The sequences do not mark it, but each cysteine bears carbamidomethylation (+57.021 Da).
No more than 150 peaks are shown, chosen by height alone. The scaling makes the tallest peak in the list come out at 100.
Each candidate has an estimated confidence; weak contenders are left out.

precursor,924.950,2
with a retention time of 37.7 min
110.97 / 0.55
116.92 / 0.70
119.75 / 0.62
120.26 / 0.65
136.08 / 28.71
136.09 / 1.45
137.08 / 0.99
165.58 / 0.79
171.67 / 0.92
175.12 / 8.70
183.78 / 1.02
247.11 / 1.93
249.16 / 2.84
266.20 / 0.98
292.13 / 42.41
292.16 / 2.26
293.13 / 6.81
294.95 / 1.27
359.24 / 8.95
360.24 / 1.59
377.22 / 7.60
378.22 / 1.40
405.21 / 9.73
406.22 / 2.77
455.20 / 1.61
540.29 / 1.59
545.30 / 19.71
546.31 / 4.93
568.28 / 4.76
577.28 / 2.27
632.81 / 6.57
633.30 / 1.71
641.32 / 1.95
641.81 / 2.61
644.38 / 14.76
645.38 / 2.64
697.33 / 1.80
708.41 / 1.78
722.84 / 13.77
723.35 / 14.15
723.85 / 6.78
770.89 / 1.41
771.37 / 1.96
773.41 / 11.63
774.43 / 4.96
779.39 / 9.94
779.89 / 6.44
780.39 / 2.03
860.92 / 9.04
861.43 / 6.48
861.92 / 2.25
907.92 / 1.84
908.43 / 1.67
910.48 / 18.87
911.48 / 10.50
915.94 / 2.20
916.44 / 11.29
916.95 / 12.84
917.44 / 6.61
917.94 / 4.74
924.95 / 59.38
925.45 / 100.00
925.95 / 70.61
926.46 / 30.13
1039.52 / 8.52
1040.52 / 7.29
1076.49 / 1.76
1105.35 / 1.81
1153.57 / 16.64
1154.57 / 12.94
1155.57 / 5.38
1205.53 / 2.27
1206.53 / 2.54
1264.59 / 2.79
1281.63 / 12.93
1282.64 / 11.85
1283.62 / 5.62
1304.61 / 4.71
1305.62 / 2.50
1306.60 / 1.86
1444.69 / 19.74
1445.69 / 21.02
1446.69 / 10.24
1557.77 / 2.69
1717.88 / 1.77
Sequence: GAYIYQNEHEVGEAIR
Assignment confidence: 0.99
Other candidates: none close
Modified residues: none; Elemental formula: C81H121N23O27; Calculated monoisotopic mass: 1847.8802 Da; Matched intensity: 93%; Cleavages seen: 12 of 15; Species: Homo sapiens; Residues whose order the peaks leave open: G1-A2, G12-E13, A14-I15
Matched peaks: 136.08 = imm(Y); 137.08 = imm(Y)+i; 175.12 = y1; 292.13 = b3; 293.13 = b3+i; 359.24 = y3; 360.24 = y3+i; 377.22 = a4; 405.21 = b4; 406.22 = b4+i; 540.29 = a5; 545.30 = y5; 546.31 = y5+i; 568.28 = b5; 577.28 = y10^2; 632.81 = y11-NH3^2; 641.32 = y11^2; 644.38 = y6; 645.38 = y6+i; 722.84 = y12^2; 723.35 = y12^2+i; 723.85 = y12^2+2i; 773.41 = y7; 779.39 = y13^2; 779.89 = y13^2+i; 860.92 = y14^2; 861.43 = y14^2+i; 861.92 = y14^2+2i; 910.48 = y8; 911.48 = y8+i; 915.94 = precursor-H2O^2; 916.44 = precursor-NH3^2; 916.95 = precursor-NH3^2+i; 917.44 = precursor-NH3^2+2i; 917.94 = precursor-NH3^2+3i; 924.95 = precursor^2; 925.45 = precursor^2+i; 925.95 = precursor^2+2i; 926.46 = precursor^2+3i; 1039.52 = y9; 1040.52 = y9+i; 1076.49 = b9; 1153.57 = y10; 1154.57 = y10+i; 1155.57 = y10+2i; 1205.53 = b10; 1206.53 = b10+i; 1264.59 = y11-NH3; 1281.63 = y11; 1282.64 = y11+i; 1304.61 = b11; 1305.62 = b11+i; 1444.69 = y12; 1445.69 = y12+i; 1446.69 = y12+2i; 1557.77 = y13

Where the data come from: The specimen is from Homo sapiens. Peptides were fragmented with HCD.